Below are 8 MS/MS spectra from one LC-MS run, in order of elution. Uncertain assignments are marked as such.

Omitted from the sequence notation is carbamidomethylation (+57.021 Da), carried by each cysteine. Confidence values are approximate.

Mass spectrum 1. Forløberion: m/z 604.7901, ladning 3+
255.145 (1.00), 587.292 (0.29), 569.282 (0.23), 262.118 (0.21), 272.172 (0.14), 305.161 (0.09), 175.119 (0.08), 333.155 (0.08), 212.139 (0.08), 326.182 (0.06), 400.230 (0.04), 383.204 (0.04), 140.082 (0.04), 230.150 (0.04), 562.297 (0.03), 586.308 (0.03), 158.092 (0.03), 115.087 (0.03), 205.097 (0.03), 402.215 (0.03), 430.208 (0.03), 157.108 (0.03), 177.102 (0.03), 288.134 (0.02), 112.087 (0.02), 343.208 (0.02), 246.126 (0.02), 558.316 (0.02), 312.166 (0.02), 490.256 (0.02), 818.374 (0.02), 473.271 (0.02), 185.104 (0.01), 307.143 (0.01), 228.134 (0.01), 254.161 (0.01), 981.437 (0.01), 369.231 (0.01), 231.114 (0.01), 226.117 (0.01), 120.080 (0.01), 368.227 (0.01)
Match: unassigned

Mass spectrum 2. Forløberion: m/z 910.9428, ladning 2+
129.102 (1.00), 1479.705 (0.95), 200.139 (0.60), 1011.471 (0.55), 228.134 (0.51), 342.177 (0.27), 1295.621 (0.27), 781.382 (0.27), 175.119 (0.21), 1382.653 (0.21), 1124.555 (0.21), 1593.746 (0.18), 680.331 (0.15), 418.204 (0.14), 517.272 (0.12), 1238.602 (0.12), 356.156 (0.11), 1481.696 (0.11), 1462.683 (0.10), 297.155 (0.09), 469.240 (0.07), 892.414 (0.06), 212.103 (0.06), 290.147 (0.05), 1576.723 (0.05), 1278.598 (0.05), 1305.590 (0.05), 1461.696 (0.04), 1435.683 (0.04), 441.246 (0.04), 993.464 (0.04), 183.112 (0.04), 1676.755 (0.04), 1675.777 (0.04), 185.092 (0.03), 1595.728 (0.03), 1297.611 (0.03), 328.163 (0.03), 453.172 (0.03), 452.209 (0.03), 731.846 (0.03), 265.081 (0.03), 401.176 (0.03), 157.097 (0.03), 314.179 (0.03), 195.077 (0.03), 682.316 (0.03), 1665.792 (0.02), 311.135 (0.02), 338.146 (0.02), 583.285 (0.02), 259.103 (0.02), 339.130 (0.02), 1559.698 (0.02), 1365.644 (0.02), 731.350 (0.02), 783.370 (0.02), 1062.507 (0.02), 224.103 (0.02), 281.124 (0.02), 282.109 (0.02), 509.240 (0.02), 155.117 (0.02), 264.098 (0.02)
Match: unassigned

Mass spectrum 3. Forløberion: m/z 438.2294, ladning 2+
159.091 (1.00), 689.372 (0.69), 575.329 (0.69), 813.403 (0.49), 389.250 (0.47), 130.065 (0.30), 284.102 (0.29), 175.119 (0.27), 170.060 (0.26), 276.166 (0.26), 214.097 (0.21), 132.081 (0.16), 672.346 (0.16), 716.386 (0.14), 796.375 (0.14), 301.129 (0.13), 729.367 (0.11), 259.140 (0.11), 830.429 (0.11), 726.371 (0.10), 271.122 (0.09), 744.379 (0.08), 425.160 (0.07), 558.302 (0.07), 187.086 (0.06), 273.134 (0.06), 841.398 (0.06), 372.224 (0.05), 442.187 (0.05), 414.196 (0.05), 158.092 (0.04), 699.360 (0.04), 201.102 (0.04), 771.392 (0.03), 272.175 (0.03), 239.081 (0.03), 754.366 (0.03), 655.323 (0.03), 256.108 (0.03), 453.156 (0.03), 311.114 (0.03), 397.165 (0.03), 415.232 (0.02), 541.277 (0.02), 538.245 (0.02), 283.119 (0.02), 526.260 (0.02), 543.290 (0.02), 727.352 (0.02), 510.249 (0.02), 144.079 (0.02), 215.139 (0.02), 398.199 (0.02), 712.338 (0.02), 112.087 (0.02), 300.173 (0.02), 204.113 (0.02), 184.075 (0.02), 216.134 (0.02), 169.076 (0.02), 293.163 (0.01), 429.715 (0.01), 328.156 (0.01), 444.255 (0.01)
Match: not identified

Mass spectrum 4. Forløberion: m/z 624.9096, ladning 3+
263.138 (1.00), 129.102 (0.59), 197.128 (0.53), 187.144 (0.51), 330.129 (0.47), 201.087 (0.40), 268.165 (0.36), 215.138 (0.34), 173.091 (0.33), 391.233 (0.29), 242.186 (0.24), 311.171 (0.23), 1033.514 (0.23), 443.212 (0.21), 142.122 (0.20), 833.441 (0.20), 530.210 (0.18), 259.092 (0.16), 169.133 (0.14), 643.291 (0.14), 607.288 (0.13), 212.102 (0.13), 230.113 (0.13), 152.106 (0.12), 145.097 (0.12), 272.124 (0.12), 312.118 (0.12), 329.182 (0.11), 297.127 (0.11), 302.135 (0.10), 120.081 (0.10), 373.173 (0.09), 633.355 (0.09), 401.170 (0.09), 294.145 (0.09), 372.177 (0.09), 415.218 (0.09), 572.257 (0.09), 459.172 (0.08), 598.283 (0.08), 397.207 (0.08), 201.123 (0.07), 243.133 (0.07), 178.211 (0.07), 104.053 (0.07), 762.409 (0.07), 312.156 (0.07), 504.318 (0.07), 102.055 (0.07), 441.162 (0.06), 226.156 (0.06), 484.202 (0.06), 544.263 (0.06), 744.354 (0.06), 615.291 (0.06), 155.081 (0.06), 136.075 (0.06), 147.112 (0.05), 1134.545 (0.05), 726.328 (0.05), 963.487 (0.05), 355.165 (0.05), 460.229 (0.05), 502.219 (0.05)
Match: not identified

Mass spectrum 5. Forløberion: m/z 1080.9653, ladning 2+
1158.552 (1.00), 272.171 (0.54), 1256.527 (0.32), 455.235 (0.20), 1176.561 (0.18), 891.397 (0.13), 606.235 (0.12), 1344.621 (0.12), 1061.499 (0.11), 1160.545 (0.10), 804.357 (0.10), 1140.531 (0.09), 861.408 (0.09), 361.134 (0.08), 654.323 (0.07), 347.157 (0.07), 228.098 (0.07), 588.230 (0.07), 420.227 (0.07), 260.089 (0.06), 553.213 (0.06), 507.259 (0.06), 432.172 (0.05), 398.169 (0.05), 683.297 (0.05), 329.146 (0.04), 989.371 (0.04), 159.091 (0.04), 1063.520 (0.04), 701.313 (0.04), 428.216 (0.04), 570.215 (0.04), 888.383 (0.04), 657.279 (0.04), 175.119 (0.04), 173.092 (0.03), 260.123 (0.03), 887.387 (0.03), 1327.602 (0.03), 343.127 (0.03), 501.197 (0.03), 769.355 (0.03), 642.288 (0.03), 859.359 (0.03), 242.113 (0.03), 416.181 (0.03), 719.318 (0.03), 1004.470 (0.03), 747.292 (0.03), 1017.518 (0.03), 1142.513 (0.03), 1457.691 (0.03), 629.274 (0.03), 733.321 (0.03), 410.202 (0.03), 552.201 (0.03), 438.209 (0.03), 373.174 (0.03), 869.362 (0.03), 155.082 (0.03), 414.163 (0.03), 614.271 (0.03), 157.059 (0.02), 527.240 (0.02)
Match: no confident match

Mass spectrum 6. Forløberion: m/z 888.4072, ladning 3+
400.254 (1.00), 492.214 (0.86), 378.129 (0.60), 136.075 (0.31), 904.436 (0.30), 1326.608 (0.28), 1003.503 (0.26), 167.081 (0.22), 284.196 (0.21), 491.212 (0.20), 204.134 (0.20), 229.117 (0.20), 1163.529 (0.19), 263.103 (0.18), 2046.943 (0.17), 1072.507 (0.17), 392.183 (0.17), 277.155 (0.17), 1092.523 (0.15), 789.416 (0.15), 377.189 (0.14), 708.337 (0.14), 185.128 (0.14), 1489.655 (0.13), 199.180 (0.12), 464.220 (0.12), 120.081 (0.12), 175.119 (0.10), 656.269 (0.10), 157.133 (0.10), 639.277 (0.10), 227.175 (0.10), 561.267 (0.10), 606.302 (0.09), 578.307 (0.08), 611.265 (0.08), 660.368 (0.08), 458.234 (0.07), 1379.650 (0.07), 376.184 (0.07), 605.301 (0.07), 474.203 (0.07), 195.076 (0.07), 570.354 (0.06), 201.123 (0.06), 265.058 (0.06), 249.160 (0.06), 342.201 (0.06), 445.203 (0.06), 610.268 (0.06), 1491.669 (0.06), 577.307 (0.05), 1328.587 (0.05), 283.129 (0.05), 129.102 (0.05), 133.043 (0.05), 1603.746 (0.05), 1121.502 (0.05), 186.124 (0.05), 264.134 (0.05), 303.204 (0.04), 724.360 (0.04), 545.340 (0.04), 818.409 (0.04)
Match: no peptide assigned

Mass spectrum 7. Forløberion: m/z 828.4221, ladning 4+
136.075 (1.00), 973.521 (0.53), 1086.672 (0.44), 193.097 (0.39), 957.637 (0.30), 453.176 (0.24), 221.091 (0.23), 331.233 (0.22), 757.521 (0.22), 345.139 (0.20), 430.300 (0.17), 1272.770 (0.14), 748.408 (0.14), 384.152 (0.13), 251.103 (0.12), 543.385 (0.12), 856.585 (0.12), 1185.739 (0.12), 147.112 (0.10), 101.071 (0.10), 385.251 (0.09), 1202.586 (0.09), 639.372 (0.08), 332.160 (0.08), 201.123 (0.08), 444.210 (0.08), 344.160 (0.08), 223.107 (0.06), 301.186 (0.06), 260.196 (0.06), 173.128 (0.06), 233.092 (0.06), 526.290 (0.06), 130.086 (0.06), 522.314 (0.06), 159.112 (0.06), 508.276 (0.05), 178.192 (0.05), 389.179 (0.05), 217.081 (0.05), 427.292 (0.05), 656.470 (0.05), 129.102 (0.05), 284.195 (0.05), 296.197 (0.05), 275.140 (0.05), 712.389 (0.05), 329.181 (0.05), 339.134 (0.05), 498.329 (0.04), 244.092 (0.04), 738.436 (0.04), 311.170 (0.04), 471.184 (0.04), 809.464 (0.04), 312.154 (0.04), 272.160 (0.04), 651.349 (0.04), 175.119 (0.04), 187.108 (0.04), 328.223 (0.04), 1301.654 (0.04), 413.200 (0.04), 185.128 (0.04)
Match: no peptide assigned

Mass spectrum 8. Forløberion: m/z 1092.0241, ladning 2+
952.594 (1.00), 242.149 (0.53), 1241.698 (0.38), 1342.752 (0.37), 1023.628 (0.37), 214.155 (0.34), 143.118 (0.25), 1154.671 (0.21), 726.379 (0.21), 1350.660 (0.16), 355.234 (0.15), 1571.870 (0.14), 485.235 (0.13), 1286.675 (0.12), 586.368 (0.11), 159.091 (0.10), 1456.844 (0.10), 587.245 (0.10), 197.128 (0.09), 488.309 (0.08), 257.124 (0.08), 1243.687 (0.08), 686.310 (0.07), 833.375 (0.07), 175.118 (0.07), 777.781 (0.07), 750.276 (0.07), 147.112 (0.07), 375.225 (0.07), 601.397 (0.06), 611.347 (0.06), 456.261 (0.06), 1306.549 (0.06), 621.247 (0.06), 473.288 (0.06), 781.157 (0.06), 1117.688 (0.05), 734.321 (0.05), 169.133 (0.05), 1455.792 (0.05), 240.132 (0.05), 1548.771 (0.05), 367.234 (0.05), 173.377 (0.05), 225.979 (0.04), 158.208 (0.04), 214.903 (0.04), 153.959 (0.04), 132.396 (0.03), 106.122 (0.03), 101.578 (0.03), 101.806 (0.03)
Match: unidentified

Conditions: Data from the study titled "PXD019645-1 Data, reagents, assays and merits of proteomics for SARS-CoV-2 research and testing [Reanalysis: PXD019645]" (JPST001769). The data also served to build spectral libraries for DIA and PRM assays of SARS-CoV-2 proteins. Digest: trypsin. The measurements were made on Orbitrap Fusion Lumos.